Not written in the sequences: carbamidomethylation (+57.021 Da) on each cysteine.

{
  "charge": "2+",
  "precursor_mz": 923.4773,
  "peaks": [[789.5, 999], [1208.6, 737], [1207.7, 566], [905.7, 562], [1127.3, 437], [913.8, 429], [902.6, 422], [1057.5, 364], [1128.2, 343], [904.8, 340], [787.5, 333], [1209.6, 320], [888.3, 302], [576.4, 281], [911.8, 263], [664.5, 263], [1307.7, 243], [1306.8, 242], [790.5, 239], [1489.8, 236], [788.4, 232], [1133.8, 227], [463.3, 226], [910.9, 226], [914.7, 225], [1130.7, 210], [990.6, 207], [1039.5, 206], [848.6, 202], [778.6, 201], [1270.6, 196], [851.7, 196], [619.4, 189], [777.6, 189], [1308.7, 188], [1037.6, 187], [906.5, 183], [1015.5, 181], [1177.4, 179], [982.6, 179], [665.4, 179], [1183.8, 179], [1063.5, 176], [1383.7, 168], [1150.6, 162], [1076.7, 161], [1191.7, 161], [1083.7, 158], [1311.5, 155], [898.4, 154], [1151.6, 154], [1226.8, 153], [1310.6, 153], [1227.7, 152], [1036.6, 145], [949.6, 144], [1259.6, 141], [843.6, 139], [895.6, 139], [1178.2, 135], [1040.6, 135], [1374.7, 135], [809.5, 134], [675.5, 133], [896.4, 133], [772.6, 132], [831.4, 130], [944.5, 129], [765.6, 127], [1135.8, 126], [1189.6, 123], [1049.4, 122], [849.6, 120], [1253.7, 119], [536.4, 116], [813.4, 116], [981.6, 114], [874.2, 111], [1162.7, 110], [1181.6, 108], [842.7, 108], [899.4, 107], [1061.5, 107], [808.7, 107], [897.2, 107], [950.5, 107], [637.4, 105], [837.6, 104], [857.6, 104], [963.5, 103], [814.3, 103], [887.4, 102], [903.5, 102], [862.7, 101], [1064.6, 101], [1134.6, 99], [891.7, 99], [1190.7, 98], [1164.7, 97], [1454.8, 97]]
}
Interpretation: GSLVDDEDLINVLNTTK (prob. 0.99)
Elemental formula: C78H132N20O31
Calculated mass: 1844.9367 Da
Mass error: +1.8 ppm
Cleavages seen: 10 of 16
Annotation: 463.3 y_4; 576.4 y_5; 675.5 y_6; 789.5 y_7; 790.5 y_7 M+1; 831.4 b_8; 902.6 y_8; 903.5 y_8 M+1; 944.5 b_9; 1039.5 b_10-H2O; 1040.6 b_10-H2O M+1; 1057.5 b_10; 1130.7 y_10; 1259.6 y_11; 1270.6 b_12; 1374.7 y_12; 1383.7 b_13; 1489.8 y_13

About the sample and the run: The sample originates from Magallana gigas. Recorded for this sample: material: gill mitochondria; extract: phosphoprotein-enriched mitochondrial proteins. The protease used was trypsin. Fragment masses are of low resolution, good to about 0.5 m/z.